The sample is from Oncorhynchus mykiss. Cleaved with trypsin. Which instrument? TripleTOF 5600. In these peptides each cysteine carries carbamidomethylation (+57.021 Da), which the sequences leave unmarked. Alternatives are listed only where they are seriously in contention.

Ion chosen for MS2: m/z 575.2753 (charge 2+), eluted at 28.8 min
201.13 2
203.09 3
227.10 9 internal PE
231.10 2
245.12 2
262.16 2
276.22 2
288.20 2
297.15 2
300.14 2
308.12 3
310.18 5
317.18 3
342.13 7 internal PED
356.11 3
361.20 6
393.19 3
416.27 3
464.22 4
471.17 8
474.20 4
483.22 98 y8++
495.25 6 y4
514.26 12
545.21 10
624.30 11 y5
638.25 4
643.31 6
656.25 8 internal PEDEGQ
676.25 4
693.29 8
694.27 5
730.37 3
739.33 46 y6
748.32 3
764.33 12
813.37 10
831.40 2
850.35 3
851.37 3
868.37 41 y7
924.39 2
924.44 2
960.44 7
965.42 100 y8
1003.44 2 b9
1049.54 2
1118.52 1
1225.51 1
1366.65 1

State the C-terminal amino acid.
K, lysine.

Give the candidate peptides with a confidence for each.
ALPEDEGQYK
Confidence: 99%